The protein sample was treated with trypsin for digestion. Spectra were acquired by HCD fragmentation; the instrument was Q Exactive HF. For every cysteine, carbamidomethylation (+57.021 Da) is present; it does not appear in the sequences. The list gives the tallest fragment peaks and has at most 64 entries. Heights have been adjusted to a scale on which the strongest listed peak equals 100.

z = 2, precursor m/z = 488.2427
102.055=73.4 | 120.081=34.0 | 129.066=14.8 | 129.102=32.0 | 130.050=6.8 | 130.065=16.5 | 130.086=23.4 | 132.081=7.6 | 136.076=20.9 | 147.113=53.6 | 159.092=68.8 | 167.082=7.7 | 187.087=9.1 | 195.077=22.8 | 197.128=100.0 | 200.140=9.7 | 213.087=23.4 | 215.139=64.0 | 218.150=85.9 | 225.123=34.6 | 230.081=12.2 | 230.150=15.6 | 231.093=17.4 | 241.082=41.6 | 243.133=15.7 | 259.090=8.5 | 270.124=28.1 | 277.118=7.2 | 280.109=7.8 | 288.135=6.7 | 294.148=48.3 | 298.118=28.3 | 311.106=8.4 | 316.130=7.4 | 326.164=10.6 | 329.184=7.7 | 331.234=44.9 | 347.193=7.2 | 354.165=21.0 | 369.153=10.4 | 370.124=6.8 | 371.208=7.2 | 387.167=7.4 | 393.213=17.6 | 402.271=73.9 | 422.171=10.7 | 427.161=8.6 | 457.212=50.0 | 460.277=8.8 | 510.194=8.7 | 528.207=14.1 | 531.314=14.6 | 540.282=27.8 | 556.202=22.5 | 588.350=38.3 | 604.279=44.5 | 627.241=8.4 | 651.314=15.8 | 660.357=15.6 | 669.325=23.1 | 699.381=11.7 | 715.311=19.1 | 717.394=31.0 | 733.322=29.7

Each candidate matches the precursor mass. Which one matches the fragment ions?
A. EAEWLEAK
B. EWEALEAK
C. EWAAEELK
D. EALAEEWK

It's B: EWEALEAK. b and y ions matched in the spectrum: 4 for A, 7 for B, 4 for C and 1 for D.

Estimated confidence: very high, 98%
Fragment annotation:
mz,ion
102.06,a1
129.10,y1-H2O
130.09,y1-NH3
147.11,y1
159.09,imm(W)
200.14,y2-H2O
218.15,y2
288.14,a2
298.12,b2-H2O
316.13,b2
329.18,y3-H2O
347.19,y3
369.15,internal-WEA-H2O
387.17,internal-WEA
427.16,b3-H2O
460.28,y4
531.31,y5
660.36,y6
Likely interfering peptide: EEEWALAK/2 at m/z 488.24, with y3 331.23, y4 402.27, y5 588.35, y6 717.39